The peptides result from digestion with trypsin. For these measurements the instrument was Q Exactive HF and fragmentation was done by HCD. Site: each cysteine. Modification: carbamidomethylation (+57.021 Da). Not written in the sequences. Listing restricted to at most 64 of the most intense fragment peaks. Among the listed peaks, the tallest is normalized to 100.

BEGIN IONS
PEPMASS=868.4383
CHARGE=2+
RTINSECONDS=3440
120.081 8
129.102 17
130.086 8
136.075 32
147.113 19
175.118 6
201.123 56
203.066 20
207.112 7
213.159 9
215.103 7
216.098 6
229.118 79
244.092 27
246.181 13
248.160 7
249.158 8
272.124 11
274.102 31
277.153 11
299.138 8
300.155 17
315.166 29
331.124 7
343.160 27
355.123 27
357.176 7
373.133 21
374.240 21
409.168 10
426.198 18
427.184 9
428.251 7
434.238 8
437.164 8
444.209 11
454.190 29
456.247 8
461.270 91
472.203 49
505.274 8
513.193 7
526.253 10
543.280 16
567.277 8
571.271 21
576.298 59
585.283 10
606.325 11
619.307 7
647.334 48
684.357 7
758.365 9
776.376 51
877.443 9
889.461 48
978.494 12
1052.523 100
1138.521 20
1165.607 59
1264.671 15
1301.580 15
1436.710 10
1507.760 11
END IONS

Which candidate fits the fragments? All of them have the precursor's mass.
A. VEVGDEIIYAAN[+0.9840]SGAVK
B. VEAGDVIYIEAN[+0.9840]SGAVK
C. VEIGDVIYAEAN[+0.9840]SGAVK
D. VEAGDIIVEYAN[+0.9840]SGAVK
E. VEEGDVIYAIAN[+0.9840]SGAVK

Chosen: B (VEAGDVIYIEAN[+0.9840]SGAVK).

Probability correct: 99%
Fragment assignments: 147.113 is y1; 246.181 is y2; 374.240 is y4; 461.270 is y5; 576.298 is y6; 647.334 is y7; 776.376 is y8; 889.461 is y9; 1052.523 is y10; 1165.607 is y11; 1264.671 is y12; 1507.760 is y15; 229.118 is b2; 300.155 is b3; 357.176 is b4; 472.203 is b5; 571.271 is b6; 684.357 is b7; 129.102 is y1-H2O; 130.086 is y1-NH3; 758.365 is y8-H2O; 454.190 is b5-H2O; 201.123 is a2; 444.209 is a5; 543.280 is a6; 203.066 is int(N[+0.9840]S); 213.159 is int(VI); 215.103 is int(DV); 216.098 is int(SGA); 244.092 is int(AGD); 249.158 is int(IY-CO); 272.124 is int(GDV); 274.102 is int(AN[+0.9840]S); 277.153 is int(IY); 315.166 is int(SGAV); 331.124 is int(AN[+0.9840]SG); 343.160 is int(AGDV); 373.133 is int(EAGD); 136.075 is Y immonium